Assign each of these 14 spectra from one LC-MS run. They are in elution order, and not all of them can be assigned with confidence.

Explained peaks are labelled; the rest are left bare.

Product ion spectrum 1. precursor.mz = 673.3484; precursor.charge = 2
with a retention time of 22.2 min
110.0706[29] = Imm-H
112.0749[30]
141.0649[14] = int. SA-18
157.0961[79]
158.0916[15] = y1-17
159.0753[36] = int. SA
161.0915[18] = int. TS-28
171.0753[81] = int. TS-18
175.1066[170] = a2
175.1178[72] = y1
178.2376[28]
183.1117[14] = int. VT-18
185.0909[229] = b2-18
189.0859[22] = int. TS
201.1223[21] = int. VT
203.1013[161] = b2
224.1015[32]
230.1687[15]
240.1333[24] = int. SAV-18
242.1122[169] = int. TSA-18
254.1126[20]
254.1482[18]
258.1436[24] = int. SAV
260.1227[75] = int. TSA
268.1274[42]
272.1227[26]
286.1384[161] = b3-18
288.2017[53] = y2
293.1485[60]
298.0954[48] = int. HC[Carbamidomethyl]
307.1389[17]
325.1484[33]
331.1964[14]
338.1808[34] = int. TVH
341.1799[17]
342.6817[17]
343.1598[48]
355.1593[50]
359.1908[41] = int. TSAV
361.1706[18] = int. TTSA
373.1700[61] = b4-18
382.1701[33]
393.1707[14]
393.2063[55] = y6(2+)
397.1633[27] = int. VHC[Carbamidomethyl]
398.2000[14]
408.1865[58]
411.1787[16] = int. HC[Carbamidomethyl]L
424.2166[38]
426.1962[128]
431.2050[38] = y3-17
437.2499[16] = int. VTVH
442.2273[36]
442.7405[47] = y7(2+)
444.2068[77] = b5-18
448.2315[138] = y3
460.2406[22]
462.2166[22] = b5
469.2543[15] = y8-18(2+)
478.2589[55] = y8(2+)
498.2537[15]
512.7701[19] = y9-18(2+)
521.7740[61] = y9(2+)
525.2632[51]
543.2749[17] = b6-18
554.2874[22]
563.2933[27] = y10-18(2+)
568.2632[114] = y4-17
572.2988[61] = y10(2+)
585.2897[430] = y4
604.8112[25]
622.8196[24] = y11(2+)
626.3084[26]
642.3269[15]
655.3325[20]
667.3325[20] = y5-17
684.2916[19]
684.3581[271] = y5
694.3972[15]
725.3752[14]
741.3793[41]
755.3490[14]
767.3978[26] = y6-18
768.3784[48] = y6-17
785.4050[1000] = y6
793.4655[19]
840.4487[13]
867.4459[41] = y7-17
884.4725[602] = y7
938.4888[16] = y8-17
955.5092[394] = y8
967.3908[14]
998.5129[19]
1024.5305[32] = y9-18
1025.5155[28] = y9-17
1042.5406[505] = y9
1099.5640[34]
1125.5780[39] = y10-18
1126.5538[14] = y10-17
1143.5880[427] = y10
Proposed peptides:
1. TTTSAVTVHC[Carbamidomethyl]LR 0.99
Modifications: carbamidomethylation on C10
Molecular formula: C55H96N18O19S
Monoisotopic mass: 1344.6820 Da
Observed mass: 1344.682 Da

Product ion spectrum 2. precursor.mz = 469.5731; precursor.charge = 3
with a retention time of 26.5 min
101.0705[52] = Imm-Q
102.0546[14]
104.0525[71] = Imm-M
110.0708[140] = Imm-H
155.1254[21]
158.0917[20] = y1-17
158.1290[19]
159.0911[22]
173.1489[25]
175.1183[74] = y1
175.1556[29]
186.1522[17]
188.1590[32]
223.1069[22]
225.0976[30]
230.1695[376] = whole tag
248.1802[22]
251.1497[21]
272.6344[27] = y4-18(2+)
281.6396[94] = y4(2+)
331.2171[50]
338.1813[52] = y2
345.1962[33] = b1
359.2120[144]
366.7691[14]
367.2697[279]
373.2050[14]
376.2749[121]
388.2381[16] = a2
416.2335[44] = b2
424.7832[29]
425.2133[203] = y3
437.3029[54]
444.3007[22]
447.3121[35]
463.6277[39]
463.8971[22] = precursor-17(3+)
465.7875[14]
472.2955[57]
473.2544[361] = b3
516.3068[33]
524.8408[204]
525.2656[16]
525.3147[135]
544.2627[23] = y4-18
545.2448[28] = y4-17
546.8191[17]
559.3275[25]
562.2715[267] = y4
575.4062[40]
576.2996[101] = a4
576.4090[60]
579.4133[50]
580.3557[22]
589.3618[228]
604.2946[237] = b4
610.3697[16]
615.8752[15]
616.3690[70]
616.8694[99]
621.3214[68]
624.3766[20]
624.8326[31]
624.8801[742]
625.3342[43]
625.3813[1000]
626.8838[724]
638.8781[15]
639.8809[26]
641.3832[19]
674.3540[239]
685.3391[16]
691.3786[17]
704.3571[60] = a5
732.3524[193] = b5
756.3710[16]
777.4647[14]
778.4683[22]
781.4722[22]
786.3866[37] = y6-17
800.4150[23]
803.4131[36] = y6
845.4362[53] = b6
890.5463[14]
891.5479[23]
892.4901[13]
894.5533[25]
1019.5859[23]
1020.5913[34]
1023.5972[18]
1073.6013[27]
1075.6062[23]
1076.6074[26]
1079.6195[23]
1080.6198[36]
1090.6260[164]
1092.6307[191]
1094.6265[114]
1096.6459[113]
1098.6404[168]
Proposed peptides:
1. [TMT6plex]-DAGMQLHSYR 0.75
Observed mass: 1405.697 Da

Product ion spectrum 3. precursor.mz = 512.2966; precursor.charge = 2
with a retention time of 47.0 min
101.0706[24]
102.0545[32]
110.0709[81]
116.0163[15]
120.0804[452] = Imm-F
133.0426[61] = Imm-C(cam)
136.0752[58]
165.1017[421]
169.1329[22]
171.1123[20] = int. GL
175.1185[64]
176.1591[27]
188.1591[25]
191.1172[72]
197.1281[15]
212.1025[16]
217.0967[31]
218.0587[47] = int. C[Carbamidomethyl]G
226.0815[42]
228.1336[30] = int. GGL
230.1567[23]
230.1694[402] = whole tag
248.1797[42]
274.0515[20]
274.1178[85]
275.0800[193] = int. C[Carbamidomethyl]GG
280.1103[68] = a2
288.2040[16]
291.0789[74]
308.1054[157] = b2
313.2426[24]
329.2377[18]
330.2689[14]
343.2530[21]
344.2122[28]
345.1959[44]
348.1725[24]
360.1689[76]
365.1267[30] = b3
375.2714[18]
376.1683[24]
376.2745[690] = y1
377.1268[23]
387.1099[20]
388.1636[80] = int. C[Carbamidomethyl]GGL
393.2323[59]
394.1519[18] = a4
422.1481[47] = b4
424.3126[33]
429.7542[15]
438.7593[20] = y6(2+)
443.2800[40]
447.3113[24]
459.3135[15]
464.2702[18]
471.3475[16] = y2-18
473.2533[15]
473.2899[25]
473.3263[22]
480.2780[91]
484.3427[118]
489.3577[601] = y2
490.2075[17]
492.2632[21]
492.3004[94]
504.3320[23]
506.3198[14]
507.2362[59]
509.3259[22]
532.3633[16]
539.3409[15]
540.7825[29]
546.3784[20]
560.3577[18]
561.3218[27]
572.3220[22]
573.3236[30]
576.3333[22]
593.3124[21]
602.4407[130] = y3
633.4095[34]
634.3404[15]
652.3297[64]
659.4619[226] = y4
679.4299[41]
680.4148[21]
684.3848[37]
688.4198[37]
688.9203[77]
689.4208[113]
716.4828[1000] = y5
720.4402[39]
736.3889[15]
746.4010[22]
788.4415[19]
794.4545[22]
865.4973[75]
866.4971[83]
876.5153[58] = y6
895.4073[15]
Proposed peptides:
1. FC[Carbamidomethyl]GGLIK[TMT6plex] 0.99
Modifications: carbamidomethylation on C2 and a TMT 6/10/11-plex tag on K7
Molecular formula: C44[13C]4H79N10[15N]O11S
Monoisotopic mass: 1022.5786 Da
Observed mass: 1022.579 Da

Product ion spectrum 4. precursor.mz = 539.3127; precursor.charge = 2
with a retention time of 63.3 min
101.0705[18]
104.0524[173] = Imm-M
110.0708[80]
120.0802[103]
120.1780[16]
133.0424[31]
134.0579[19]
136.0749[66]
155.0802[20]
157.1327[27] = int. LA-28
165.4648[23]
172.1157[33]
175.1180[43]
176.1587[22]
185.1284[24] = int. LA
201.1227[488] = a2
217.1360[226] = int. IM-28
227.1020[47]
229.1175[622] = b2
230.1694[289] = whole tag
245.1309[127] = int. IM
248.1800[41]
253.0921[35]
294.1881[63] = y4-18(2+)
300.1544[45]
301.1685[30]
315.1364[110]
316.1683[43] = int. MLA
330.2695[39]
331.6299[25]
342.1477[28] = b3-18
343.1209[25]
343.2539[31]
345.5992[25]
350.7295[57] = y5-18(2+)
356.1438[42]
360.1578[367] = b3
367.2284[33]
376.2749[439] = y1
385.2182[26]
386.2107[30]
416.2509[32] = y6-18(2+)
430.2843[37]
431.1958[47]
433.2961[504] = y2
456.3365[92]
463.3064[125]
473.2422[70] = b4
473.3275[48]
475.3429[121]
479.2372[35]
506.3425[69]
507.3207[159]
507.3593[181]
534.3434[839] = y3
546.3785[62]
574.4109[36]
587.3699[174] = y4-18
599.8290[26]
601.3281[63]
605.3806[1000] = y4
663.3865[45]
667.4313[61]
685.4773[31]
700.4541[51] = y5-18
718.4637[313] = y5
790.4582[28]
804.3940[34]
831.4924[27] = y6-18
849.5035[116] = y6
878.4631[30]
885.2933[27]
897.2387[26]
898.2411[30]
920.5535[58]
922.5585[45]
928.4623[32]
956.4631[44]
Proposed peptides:
1. DIMLATGK[TMT6plex] 0.99
Modifications: a TMT 6/10/11-plex tag on K8
Molecular formula: C44[13C]4H85N10[15N]O14S
Monoisotopic mass: 1076.6103 Da
Observed mass: 1076.611 Da

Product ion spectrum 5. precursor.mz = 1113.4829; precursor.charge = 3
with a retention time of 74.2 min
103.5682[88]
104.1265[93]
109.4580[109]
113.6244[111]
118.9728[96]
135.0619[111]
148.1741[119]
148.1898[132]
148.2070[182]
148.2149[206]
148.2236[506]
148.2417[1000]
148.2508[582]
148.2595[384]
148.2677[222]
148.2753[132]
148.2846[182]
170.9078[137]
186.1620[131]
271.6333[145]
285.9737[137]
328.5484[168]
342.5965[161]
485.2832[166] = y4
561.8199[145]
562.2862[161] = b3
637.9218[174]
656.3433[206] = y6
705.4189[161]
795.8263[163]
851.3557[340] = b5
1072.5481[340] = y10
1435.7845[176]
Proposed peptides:
1. [TMT6plex]-C[Carbamidomethyl]TAC[Carbamidomethyl]EPGYTGQYC[Carbamidomethyl]EQC[Carbamidomethyl]APGYVGNPNVR as its M+1 isotope 0.60
Observed mass: 3337.427 Da (M+1 peak)

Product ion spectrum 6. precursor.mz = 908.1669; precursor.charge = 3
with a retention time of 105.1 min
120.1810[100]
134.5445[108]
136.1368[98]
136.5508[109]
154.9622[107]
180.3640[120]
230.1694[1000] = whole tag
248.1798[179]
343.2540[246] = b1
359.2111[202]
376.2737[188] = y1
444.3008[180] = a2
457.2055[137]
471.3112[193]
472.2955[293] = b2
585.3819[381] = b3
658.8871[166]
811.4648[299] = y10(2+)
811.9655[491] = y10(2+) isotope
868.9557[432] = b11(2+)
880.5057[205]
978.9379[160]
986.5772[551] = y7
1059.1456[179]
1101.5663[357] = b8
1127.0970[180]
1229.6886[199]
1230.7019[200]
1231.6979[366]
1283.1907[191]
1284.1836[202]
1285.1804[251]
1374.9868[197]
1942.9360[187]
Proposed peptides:
1. [TMT6plex]-LQ[Deamidated]IASDENYK[TMT6plex]DPTNLQGK[TMT6plex] 0.60
2. [TMT6plex]-LQIASDEN[Deamidated]YK[TMT6plex]DPTNLQGK[TMT6plex] 0.25
The doubt is over which residue is modified.
Observed mass: 2721.479 Da

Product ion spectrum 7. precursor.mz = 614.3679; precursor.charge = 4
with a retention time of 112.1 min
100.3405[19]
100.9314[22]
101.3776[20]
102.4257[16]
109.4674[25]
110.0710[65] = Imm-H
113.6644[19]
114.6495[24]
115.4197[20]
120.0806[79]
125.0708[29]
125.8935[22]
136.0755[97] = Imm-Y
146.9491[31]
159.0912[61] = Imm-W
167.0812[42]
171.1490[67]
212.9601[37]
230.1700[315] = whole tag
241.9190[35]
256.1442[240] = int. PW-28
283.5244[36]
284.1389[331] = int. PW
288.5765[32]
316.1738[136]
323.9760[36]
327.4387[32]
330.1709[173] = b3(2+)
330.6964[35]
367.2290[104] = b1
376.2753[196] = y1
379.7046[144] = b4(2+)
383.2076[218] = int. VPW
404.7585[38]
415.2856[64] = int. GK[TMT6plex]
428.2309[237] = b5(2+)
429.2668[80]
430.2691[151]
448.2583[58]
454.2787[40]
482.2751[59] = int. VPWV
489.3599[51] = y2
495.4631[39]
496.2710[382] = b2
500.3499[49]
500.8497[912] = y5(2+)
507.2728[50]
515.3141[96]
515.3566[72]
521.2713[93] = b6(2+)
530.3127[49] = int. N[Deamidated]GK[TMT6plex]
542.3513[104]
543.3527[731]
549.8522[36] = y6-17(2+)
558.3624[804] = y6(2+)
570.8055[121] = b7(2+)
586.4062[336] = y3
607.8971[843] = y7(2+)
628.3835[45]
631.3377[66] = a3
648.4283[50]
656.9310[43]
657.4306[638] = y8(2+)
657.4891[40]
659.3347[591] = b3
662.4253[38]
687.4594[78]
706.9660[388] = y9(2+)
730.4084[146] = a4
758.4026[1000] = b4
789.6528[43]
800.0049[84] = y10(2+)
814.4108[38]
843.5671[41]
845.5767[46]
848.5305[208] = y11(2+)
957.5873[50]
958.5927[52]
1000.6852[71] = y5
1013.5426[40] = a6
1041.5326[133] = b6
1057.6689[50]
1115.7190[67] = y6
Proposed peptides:
1. [TMT6plex]-HEYVPWVVVN[Deamidated]GK[TMT6plex]PLK[TMT6plex] as its M+1 isotope 0.90
Modifications: a TMT 6/10/11-plex tag on the N-terminus, deamidation on N10, a TMT 6/10/11-plex tag on K12 and a TMT 6/10/11-plex tag on K15
Molecular formula: C109[13C]12H188N23[15N]3O27
Monoisotopic mass: 2452.4451 Da
Observed mass: 2453.442 Da (M+1 peak)

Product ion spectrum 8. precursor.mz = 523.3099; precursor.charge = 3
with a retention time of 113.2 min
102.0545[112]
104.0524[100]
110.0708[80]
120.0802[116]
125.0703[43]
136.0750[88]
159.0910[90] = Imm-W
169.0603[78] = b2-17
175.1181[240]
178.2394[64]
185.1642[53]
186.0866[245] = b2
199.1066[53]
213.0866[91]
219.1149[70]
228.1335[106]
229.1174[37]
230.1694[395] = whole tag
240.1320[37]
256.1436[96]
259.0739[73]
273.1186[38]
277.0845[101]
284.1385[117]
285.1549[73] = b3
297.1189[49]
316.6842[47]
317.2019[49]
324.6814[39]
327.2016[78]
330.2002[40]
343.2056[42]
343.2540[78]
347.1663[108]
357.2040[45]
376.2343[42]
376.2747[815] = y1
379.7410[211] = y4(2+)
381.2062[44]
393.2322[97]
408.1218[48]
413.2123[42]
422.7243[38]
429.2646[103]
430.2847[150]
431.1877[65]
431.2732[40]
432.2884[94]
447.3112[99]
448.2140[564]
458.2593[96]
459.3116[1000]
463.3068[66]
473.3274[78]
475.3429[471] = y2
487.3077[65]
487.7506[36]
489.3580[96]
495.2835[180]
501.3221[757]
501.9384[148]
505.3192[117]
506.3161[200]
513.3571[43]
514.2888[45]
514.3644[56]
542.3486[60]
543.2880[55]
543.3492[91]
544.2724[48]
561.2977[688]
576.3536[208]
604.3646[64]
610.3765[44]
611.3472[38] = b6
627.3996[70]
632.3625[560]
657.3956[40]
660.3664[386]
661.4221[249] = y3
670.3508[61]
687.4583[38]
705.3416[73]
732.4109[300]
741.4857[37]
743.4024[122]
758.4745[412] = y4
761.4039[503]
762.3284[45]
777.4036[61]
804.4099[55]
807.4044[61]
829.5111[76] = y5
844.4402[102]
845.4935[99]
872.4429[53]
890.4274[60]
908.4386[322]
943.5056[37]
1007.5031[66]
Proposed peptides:
1. GQVLNVQAPWVK[TMT6plex] 0.99
Modifications: a TMT 6/10/11-plex tag on K12
Molecular formula: C70[13C]4H119N18[15N]O18
Monoisotopic mass: 1566.9085 Da
Observed mass: 1566.908 Da

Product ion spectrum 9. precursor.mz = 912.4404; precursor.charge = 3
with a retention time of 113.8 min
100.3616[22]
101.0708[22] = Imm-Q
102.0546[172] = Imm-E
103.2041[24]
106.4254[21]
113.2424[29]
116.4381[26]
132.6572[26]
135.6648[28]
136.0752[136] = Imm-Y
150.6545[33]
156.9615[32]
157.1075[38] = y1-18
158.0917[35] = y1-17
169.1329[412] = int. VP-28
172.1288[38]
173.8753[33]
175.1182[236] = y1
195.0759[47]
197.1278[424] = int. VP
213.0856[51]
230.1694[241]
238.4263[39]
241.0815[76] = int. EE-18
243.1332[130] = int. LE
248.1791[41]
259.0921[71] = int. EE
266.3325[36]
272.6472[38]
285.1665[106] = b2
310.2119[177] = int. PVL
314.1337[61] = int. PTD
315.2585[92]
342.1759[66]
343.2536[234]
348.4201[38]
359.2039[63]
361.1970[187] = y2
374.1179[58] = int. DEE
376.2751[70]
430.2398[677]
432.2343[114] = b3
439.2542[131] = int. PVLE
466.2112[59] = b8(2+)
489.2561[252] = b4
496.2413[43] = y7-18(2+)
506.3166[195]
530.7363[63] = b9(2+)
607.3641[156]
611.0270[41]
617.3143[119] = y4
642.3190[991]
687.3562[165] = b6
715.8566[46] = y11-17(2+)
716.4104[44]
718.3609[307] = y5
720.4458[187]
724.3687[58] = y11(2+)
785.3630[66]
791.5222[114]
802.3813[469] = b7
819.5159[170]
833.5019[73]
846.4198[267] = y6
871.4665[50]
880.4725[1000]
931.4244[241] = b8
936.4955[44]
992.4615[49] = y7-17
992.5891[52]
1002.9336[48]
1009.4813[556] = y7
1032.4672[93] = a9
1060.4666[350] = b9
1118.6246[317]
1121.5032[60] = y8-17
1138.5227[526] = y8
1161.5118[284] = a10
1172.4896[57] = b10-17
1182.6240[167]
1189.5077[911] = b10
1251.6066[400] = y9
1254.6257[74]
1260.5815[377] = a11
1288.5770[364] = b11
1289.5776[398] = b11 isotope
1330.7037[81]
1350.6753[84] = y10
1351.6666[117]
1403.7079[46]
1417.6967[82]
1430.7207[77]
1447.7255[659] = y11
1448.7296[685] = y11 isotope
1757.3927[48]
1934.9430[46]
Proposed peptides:
1. RQFGPTDEEEVPVLEYQTQQWR 0.99
Modifications: none
Molecular formula: C121H179N33O40
Monoisotopic mass: 2734.2987 Da
Observed mass: 2734.299 Da

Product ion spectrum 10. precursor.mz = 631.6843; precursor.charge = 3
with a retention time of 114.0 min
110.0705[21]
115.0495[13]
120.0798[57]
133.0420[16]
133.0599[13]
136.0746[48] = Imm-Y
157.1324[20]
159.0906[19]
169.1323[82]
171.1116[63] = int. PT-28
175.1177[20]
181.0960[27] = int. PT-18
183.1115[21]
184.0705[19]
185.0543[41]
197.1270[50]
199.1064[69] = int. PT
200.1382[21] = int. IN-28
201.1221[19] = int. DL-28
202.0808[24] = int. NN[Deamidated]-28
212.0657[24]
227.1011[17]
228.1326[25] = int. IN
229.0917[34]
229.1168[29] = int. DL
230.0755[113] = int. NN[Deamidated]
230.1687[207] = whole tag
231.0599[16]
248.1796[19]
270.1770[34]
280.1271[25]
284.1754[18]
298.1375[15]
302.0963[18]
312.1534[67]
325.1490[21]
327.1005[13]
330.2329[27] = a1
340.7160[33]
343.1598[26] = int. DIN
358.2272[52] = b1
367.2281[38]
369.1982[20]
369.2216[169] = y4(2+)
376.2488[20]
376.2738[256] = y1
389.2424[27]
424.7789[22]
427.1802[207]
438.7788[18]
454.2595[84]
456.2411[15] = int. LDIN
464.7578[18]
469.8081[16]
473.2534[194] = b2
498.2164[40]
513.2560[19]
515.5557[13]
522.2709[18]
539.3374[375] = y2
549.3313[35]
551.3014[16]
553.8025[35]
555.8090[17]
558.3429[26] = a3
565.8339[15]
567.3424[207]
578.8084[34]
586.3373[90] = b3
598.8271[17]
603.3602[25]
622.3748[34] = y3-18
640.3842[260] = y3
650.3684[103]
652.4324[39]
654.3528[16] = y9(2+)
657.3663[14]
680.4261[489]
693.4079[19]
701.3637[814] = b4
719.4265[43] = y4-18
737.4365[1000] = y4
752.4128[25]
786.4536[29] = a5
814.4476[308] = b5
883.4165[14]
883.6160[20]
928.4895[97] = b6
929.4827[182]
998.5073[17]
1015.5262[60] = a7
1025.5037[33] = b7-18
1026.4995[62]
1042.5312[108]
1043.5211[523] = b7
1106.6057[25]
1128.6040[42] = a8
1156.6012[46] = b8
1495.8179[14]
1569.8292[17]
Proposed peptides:
1. [TMT6plex]-QDLDINN[Deamidated]IPTYK[TMT6plex] 0.80
2. [TMT6plex]-QDLDIN[Deamidated]NIPTYK[TMT6plex] 0.15
The doubt is over which residue is modified.
Observed mass: 1892.031 Da

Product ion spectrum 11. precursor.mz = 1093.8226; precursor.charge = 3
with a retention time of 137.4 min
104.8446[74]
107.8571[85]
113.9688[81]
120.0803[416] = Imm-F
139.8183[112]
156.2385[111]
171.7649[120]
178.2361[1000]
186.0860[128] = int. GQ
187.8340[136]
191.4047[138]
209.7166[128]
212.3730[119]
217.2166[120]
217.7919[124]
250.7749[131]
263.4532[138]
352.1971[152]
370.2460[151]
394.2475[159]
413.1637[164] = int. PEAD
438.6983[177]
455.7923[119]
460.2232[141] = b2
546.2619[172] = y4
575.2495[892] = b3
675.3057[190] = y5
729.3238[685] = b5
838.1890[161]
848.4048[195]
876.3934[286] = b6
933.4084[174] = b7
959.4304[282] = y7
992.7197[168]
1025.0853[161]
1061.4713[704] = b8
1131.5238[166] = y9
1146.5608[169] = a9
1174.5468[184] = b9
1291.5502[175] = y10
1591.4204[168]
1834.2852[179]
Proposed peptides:
1. [TMT6plex]-DDN[Deamidated]PGFGQLVTPEADAMC[Carbamidomethyl]TAFHENEQR 0.90
Modifications: a TMT 6/10/11-plex tag on the N-terminus, deamidation on N3 and carbamidomethylation on C18
Molecular formula: C135[13C]4H208N37[15N]O50S2
Monoisotopic mass: 3278.4447 Da
Observed mass: 3278.446 Da

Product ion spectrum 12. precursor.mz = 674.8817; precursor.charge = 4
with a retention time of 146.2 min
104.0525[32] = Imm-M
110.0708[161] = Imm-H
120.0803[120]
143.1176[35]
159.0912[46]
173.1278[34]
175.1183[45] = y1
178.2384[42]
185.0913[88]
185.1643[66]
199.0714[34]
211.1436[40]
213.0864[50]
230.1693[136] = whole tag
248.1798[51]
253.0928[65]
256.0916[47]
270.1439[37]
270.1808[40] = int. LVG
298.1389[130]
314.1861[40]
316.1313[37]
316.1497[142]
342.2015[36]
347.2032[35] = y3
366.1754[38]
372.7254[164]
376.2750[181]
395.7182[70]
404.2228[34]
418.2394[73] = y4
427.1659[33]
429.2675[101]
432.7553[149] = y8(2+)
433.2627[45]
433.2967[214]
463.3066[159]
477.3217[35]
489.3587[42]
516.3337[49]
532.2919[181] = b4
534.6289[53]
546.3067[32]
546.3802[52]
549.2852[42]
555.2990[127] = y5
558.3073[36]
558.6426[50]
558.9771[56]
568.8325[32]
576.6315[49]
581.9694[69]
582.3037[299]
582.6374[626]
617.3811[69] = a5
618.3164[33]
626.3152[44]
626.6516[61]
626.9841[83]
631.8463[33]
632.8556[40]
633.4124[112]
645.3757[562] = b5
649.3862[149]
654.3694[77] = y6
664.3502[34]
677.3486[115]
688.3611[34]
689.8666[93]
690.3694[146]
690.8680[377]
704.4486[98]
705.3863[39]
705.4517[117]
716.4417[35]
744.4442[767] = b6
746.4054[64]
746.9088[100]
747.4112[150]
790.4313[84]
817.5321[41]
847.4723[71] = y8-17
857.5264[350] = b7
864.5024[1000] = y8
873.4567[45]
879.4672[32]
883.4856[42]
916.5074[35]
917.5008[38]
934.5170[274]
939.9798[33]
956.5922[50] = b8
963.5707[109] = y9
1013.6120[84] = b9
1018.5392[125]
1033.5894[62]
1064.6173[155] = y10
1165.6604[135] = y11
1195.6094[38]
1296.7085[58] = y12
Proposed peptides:
1. [TMT6plex]-SGGTLVLVGLGSEMTTVPLVHAATR as its M+1 isotope 0.99
Modifications: a TMT 6/10/11-plex tag on the N-terminus
Molecular formula: C115[13C]4H204N31[15N]O36S
Monoisotopic mass: 2694.4941 Da
Observed mass: 2695.498 Da (M+1 peak)

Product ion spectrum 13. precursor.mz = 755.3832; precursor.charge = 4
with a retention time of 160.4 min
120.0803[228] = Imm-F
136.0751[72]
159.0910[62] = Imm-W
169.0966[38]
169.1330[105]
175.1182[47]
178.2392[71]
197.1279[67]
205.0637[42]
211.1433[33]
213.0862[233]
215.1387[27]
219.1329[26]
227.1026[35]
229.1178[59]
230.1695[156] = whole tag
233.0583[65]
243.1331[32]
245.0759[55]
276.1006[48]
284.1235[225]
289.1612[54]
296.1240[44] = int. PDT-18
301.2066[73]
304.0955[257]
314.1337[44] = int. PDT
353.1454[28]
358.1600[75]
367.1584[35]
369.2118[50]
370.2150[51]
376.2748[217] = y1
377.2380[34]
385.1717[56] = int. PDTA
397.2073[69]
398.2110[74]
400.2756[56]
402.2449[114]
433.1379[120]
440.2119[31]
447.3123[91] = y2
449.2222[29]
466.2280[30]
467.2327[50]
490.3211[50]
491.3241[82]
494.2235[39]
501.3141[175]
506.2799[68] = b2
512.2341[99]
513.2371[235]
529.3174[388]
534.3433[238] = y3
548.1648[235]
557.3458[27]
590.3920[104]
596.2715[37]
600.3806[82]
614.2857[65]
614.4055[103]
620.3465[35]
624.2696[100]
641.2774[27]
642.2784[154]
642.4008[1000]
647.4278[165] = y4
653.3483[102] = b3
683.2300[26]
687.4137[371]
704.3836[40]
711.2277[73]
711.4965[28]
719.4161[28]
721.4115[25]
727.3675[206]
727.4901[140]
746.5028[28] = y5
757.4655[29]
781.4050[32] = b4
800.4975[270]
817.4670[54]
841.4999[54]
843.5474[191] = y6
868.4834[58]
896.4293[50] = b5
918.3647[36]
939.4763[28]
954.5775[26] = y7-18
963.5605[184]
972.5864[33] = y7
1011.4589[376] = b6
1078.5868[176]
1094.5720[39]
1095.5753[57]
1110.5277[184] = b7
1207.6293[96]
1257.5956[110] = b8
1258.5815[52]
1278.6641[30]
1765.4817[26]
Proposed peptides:
1. [TMT6plex]-EFFQDDVFPDTAMSWEPVLSAK[TMT6plex] as its M+1 isotope 0.99
Modifications: a TMT 6/10/11-plex tag on the N-terminus and a TMT 6/10/11-plex tag on K22
Molecular formula: C134[13C]8H207N27[15N]2O41S
Monoisotopic mass: 3016.4934 Da
Observed mass: 3017.504 Da (M+1 peak)

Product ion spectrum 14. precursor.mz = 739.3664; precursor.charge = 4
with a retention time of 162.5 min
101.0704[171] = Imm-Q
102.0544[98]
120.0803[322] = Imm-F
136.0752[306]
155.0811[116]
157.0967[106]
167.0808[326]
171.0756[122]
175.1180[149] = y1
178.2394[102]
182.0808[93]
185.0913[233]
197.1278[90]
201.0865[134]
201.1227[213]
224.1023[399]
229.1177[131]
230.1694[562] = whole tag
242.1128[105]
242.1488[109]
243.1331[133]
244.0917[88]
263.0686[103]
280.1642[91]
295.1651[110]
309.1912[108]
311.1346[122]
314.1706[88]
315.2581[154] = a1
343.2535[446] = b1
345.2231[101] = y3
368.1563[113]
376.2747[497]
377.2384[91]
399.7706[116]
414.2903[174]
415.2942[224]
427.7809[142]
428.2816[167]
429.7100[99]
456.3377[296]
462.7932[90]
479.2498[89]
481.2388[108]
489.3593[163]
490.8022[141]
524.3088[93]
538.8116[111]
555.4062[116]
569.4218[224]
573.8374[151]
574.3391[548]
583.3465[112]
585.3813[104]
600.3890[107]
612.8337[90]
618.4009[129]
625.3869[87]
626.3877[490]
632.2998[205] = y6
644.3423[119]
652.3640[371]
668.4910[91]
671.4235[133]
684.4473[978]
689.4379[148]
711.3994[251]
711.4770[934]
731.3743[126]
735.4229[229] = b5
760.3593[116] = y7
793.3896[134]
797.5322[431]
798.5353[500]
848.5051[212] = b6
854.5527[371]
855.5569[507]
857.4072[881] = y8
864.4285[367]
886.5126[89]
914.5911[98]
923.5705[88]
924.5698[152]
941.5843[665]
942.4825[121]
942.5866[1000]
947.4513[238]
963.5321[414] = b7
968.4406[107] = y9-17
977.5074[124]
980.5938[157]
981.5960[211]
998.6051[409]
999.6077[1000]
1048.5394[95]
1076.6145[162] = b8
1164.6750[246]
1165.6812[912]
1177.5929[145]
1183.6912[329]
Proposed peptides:
1. [TMT6plex]-LFTSGIDLMDM[Oxidation]ASDILQPQGDDVAR as its M+1 isotope 0.45
2. [TMT6plex]-LFTSGIDLM[Oxidation]DMASDILQPQGDDVAR as its M+1 isotope 0.40
The doubt is over which residue is modified.
Observed mass: 2953.436 Da (M+1 peak)

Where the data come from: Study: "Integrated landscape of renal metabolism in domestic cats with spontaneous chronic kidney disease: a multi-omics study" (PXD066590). The biological material was derived from Felis catus. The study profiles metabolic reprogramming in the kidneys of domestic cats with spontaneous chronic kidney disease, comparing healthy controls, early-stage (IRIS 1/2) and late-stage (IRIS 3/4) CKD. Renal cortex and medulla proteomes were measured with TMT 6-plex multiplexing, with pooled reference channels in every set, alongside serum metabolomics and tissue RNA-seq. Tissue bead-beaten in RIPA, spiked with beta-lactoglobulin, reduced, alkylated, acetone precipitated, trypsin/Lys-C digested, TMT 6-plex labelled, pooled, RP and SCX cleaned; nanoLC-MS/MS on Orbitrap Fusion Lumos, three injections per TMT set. Sample conditions: material: kidney cortex. Enzymatic digestion was performed using trypsin. Analysis was carried out on Orbitrap Fusion Lumos.